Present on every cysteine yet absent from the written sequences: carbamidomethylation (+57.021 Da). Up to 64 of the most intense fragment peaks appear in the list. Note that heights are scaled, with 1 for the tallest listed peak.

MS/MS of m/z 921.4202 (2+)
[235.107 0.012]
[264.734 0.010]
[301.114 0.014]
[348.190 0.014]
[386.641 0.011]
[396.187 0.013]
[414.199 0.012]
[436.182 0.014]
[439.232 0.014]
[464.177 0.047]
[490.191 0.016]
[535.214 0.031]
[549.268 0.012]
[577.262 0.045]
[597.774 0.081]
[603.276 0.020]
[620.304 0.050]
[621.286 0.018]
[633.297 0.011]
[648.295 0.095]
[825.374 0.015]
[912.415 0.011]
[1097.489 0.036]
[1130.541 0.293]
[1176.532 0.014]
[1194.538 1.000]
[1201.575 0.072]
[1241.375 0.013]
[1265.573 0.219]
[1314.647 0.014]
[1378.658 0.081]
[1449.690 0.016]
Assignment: GGDYALAPGSQSSEM[+15.9949]SLR (confidence 0.90)
Modified residues: oxidation on M15; Theoretical neutral mass: 1840.8261 Da; Share of listed intensity explained: 92%; Precursor neutral mass: 1840.826 Da; Residues whose order the peaks leave open: G1-Y4, G9-Q11, S12-R18
Interpreted peaks:
[235.107 0.012] int(YA)
[264.734 0.010] ?
[301.114 0.014] ?
[348.190 0.014] int(YAL)
[386.641 0.011] ?
[396.187 0.013] ?
[414.199 0.012] ?
[436.182 0.014] a5
[439.232 0.014] ?
[464.177 0.047] b5
[490.191 0.016] ?
[535.214 0.031] ?
[549.268 0.012] a6
[577.262 0.045] b6
[597.774 0.081] y11 2+
[603.276 0.020] ?
[620.304 0.050] a7
[621.286 0.018] ?
[633.297 0.011] y12 2+
[648.295 0.095] b7
[825.374 0.015] y7
[912.415 0.011] prec-H2O 2+
[1097.489 0.036] y10
[1130.541 0.293] y11-CH4SO
[1176.532 0.014] y11-H2O
[1194.538 1.000] y11
[1201.575 0.072] y12-CH4SO
[1241.375 0.013] ?
[1265.573 0.219] y12
[1314.647 0.014] ?
[1378.658 0.081] y13
[1449.690 0.016] y14

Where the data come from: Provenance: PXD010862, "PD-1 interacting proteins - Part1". The sample derives from Mus musculus. Experimental condition: material: CD4+ effector T cells; extract: Strep-Tactin affinity purification of PD-1 complexes. Protein cleavage by trypsin. Data were collected on Orbitrap Fusion Lumos. Processing: isotope clusters collapsed and converted to charge 1; other peaks left as measured.